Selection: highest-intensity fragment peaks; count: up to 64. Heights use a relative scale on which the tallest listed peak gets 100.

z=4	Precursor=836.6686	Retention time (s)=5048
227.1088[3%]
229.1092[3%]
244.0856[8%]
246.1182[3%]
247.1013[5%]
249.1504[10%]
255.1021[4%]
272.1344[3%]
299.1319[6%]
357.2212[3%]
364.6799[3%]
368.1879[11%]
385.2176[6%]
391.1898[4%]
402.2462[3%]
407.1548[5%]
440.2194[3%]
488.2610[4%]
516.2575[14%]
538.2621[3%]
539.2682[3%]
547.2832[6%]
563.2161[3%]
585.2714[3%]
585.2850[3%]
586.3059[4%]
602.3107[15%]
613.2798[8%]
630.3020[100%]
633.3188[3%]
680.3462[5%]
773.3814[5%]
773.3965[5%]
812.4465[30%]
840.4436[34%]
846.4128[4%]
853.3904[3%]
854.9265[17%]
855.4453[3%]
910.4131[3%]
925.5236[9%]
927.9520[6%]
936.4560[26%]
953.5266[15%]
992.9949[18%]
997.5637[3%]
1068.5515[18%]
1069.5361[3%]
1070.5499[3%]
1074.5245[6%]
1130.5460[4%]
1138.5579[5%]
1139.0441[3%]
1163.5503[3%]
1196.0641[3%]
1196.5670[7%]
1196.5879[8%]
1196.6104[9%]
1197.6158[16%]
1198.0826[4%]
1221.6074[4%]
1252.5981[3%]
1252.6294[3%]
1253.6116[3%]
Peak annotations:
ion	m/z
y(5)	547.2832
y(12)^3	440.2194
y(14)^2 +LN	773.3965
y(15)^2 +Y	854.9265
y(16)^2 +Y	936.4560
y(17)^2 +L	992.9949
y(18)^2 +Y	1074.5245
y(19)^2 +Q	1138.5579
y(20)^2 +D	1196.0641
y(21)^2 +I	1252.5981
b(2) +DR	272.1344
b(3) +L	385.2176
b(4) +M	516.2575
b(5) +N	630.3020
b(7) +PL	840.4436
b(8) +I	953.5266
b(9) +D	1068.5515
b(10) +Q	1196.6104
b(11)^2 +Y	680.3462
y(6)-H2O	586.3059
y(15)-NH3^2	846.4128
y(16)-NH3^2	927.9520
b(3)-NH3	368.1879
b(5)-NH3	613.2798
b(19)-NH3^2	1197.6158
a(3)	357.2212
a(4)	488.2610
a(5)	602.3107
a(7)	812.4465
a(8)	925.5236
internal DQY	407.1548
y(20)^2 isotope	1196.5670
Putative IDs:
  DRLMNPLIDQYLYYLNRTQNQSGSAQNK	0.99
Mods: none
Elemental formula: C144H227N43O47S
Theoretical neutral mass: 3342.6415 Da
Backbone bonds with an ion: 14 of 27
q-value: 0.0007
Measured neutral mass: 3342.645 Da
Residues whose order the peaks leave open: D1-R2, P6-L7, L15-N16, R17-G23, S24-K28
Likely co-fragmented peptide: DKFFPMSGVMIFGKESAGASNTAL, 3+, precursor 835.74. Ions: b(4) 538.2621, y(7) 633.3188, b(7) 853.3904, b(8) 910.4131, b(11) 1253.6116

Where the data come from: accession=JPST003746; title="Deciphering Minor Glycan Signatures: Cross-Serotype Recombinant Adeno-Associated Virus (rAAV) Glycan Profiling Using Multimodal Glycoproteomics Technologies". The sample: organism: adeno-associated virus (recombinant vector); material: purified recombinant AAV vector preparation. Digestion: Asp-N. MS instrument: timsTOF fleX MALDI-2.